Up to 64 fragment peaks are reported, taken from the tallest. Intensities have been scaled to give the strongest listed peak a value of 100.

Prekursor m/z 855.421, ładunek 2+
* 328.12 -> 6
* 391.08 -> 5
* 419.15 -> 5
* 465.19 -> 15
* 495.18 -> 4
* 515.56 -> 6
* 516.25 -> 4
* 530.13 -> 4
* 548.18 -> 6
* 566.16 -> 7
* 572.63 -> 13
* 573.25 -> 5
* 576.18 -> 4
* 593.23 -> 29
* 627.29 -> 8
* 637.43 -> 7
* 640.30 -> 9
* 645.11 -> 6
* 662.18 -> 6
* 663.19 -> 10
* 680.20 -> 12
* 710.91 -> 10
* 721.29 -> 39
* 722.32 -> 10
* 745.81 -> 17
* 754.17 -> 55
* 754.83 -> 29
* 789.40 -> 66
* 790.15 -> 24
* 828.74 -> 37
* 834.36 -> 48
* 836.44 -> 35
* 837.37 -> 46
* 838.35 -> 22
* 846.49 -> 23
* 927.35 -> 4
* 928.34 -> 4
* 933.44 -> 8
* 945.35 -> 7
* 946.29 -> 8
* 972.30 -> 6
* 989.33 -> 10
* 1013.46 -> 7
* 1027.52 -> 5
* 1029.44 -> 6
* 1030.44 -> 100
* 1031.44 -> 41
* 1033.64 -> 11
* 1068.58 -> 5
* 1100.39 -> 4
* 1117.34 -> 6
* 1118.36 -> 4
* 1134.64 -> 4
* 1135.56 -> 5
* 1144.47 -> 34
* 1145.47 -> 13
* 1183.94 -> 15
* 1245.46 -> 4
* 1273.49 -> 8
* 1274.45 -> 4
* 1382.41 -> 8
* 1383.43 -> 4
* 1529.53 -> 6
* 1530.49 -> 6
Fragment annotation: 328.12 (y2) | 465.19 (y3) | 593.23 (y4) | 721.29 (y5) | 834.36 (y6) | 933.44 (y7) | 1030.44 (y8) | 1144.47 (y9) | 572.63 (y9^2) | 1273.49 (y10) | 637.43 (y10^2) | 710.91 (y11^2) | 754.17 (y12^2) | 566.16 (b5) | 680.20 (b6) | 989.33 (b9) | 1117.34 (b10) | 1245.46 (b11) | 1382.41 (b12) | 1529.53 (b13) | 576.18 (y4-NH3) | 1013.46 (y8-NH3) | 419.15 (b4-H2O) | 548.18 (b5-H2O) | 662.18 (b6-H2O) | 663.19 (b6-NH3) | 972.30 (b9-NH3) | 1100.39 (b10-NH3) | 745.81 (y12-H2O^2 or y12-NH3^2) | 846.49 (p-H2O^2) | 722.32 (y5+i) | 1031.44 (y8+i) | 1118.36 (b10+i) | 1145.47 (y9+i) | 1274.45 (y10+i) | 1383.43 (b12+i) | 1530.49 (b13+i)
Candidate peptides:
1. SDSFENPVLQQHFR[+6.0201] (0.99)
Modified residues: a heavy SILAC label on R14
Formula: C69[13C]6H110N22O24
Calculated mass: 1708.8265 Da
Matched intensity: 61%
Backbone bonds with an ion: 12 of 13
Source protein: X-ray repair cross-complementing protein 6 (XRCC6, P12956)
Residues: 475-488
Species: Homo sapiens
Precursor neutral mass: 1708.827 Da

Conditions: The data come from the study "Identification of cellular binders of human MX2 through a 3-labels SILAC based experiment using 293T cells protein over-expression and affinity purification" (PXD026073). The specimen is from Homo sapiens. Sample details: strain: 293T; material: cell lysate; extract: streptavidin affinity purification. Peptides were produced with trypsin as the protease. Acquisition instrument: LTQ Orbitrap Velos. Fragments were measured at unit resolution, so match them within 0.5 m/z.